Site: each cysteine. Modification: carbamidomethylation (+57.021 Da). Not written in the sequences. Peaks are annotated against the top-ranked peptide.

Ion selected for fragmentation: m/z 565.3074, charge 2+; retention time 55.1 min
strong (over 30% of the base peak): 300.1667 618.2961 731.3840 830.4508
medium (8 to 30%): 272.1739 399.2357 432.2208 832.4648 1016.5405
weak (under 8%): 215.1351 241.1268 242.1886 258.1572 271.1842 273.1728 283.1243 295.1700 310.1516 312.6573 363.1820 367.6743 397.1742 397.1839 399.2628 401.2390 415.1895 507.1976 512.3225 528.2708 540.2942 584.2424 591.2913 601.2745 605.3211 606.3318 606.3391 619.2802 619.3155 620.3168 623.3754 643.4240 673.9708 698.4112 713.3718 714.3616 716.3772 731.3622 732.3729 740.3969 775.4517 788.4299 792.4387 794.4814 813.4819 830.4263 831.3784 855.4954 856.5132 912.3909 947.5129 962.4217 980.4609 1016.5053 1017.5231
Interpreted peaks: y4 (432.2208) | y5 +W (618.2961) | y6 +L (731.3840) | y7 +V (830.4508) | y8 +W (1016.5405) | b2 +IW (300.1667) | b3 +V (399.2357) | b4 +L (512.3225) | b5 +W (698.4112) | y4-NH3 (415.1895) | y5-NH3 (601.2745) | y6-H2O (713.3718) | y6-NH3 (714.3616) | a2 (272.1739)
Hits:
- IWVLWAEGR (prob. 0.99)
Elemental formula: C55H80N14O12; Monoisotopic mass: 1128.6080 Da; Precursor mass error: -6.9 ppm; Intensity explained: 70%; Protein match: Phosphoenolpyruvate carboxykinase [GTP] (pckG, A0ABY6HWC6); Protein positions: 525-533; Measured neutral mass: 1128.600 Da

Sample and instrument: The analysed material came from Candidatus Lokiarchaeum ossiferum. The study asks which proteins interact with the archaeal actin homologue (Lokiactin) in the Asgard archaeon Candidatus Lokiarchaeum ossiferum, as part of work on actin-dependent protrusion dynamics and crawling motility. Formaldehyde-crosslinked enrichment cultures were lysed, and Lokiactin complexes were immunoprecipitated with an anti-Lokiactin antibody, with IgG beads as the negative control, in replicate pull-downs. Cleaved with trypsin. For these measurements the instrument was timsTOF HT.